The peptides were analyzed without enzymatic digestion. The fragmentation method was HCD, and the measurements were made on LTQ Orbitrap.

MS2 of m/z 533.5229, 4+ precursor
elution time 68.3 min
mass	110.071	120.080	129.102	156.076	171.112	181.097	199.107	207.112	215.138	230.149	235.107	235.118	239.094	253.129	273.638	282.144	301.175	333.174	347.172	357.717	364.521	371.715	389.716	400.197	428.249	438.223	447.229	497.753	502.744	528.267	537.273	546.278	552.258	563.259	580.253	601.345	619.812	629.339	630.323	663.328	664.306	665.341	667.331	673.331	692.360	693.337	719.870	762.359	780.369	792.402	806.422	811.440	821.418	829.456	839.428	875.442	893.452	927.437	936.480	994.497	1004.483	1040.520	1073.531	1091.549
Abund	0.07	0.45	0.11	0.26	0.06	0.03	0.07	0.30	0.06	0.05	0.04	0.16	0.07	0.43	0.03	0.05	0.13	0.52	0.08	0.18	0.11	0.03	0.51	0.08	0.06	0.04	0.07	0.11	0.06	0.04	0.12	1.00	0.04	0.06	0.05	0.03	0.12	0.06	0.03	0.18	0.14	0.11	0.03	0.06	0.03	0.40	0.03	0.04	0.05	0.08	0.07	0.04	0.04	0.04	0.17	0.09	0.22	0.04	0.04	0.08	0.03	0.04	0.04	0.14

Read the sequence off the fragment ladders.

The precursor, m/z 533.5229 with charge state 4+, has neutral mass 2130.062 Da.

The y ladder begins at 19.018 (water plus a proton) and is read from the C-terminus:
y1 156.076: +137.058 = H
y2 253.129: +97.053 = P
y3 400.197: +147.068 = F
y4 563.259: +163.062 = Y
y5 664.306: +101.047 = T
y6 792.402: +128.096 = K
y8 994.497: +202.095 = perhaps A + M, or C + V, or T + T (order unknown)
y9 1091.549: +97.052 = P
Last y ion to MH+: 1039.52 = a stretch of undetermined residues

Beginning at a proton (1.007), read the b ions from the N-terminus:
b(n) 693.337: +692.330 = a stretch of undetermined residues
b(n) 806.422: +113.085 = L/I
b(n) 893.452: +87.030 = S
b(n) 1040.520: +147.068 = F

Combined: [692.330]LSFP[202.095]KTYFPH. These steps give only the mass of each gap. L is written for L/I.

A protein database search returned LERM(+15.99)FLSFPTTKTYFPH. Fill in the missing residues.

692.330: LERM(+15.99)F, 692.332 by calculation
202.095: TT, 202.095 by calculation
Total: 2130.061 Da calculated, 2130.062 Da from the precursor.

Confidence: 99%
Assigned peaks:
imm H: 110.071
imm F: 120.080
y(1): 156.076
internal PT-CO: 171.112
internal PT-H2O: 181.097
internal PT: 199.107
internal SF-CO: 207.112
a(2): 215.138
internal TK: 230.149
internal SF: 235.107
y(2)-H2O: 235.118
y(2): 253.129
b(4)(2+): 273.638
b(5)(2+): 347.172
y(9)(3+): 364.521
y(3): 400.197
internal PTTK: 428.249
b(7)-H2O(2+): 438.223
b(7)(2+): 447.229
y(8)(2+): 497.753
y(9)-H2O(2+): 537.273
y(4): 563.259
internal ERM(+15.99)F: 580.253
b(10)(2+): 619.812
b(5)-CH4SO: 629.339
y(15)(3+): 630.323
y(11)(2+): 663.328
y(5): 664.306
a(5): 665.341
y(16)(3+): 673.331
internal PTTKTY: 692.360
b(5): 693.337
y(12)(2+): 719.870
y(6): 792.402
b(6): 806.422
b(7)-CH4SO: 829.456
b(7)-H2O: 875.442
b(7): 893.452
y(8): 994.497
b(8): 1040.520
y(9)-H2O: 1073.531
y(9): 1091.549